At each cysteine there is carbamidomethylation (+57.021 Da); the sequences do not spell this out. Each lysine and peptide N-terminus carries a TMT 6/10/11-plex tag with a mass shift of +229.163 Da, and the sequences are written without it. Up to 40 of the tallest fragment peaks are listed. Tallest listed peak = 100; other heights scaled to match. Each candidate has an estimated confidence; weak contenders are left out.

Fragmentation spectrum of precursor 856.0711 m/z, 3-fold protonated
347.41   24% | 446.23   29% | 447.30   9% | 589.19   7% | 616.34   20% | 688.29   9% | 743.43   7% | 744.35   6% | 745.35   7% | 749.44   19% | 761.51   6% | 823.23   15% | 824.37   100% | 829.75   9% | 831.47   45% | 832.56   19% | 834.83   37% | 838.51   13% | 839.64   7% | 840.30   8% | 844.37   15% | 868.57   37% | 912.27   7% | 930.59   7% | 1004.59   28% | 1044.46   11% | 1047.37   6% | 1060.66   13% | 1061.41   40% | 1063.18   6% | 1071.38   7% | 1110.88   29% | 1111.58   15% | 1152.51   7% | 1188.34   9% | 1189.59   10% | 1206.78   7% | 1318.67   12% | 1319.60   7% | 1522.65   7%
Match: EETCPDDIEGM[Oxidation]NVSQGIVTAR (confidence 0.99)
Modifications: oxidation on M11
Formula: C101[13C]4H173N28[15N]O41S2
Calculated mass: 2565.1890 Da
Error: +1.0 ppm
Share of listed intensity explained: 54%
Cleavages seen: 12 of 20
Residues the ladder does not order: E1-T3, P5-I8, S14-Q15, T19-R21
Peak annotations:
347.41 y3
446.23 y4
447.30 y4 isotope
589.19 b3
616.34 y6
688.29 b10++
749.44 b4
831.47 y8
832.56 y8 isotope
868.57 b13++
930.59 y9
1004.59 b16++
1044.46 y10
1061.41 b17++
1110.88 b18++
1189.59 b8
1318.67 b9
1319.60 b9 isotope
1522.65 b11

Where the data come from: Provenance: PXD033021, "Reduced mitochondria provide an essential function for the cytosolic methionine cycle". Sample origin: Paratrimastix pyriformis. The digestion used trypsin. Tandem mass spectra were obtained on Orbitrap Fusion by means of CID fragmentation. MS2 resolution: low (0.5 m/z tolerance).